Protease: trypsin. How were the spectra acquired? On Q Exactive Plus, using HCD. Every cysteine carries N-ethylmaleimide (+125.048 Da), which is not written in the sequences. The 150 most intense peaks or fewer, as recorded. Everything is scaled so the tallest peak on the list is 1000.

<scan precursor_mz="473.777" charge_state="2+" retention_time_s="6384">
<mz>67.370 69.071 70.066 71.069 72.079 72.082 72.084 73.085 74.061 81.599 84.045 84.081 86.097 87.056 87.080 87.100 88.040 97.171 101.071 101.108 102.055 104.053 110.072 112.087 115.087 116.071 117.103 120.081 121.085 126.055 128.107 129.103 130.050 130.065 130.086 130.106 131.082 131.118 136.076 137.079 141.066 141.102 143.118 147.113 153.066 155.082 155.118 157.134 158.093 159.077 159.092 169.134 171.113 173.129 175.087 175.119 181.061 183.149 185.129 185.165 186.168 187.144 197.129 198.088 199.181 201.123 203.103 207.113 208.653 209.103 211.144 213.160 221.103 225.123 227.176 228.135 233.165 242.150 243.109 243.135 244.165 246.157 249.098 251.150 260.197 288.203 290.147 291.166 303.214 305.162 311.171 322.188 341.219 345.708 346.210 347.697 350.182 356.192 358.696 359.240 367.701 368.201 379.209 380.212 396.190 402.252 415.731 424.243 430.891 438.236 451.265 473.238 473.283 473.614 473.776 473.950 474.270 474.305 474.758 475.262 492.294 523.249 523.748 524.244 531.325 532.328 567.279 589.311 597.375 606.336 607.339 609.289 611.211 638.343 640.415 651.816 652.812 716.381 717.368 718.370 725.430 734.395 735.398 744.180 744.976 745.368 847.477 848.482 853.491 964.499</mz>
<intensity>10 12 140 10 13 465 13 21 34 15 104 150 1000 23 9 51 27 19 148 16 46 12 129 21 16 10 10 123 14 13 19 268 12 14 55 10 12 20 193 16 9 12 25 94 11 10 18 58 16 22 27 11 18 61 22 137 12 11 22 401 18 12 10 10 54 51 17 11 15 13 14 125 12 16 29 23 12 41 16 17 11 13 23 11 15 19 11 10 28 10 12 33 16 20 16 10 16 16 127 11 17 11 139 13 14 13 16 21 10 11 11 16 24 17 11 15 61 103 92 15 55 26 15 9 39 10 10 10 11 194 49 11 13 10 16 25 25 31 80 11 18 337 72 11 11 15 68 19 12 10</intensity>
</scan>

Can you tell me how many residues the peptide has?
It contains 8 residues.

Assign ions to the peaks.
175.12  y1 +R
322.19  y2 +F
379.21  y3 +G
492.29  y4 +L
606.34  y5 +N
734.40  y6 +Q
367.70  y6++
847.48  y7 +L
424.24  y7++
213.16  b2 +VL
341.22  b3 +Q
158.09  y1-NH3
305.16  y2-NH3
589.31  y5-NH3
717.37  y6-NH3
415.73  y7-NH3++
438.24  b4-NH3
185.17  a2
473.78  precursor++
143.12  int LG-CO
171.11  int LG
228.14  int NL
242.15  int LQ
243.11  int QN
356.19  int LQN
72.08  V immonium
84.05  Q-NH3 immonium
86.10  L/I immonium
87.06  N immonium
101.07  Q immonium
112.09  R-NH3 immonium
120.08  F immonium
73.09  V immonium iso1
87.10  L/I immonium iso1
121.09  F immonium iso1
186.17  a2 iso1
368.20  y6++ iso1
380.21  y3 iso1
607.34  y5 iso1
718.37  y6-NH3 iso1
735.40  y6 iso1
848.48  y7 iso1

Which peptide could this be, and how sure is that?
VLQNLGFR
Estimated confidence: 99%

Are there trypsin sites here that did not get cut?
None present.

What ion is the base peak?
The ion at m/z 86.097 is L/I immonium, corresponding to the immonium ion of leucine or isoleucine.

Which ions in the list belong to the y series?
y1, y2, y3, y4, y5, y6 and y7.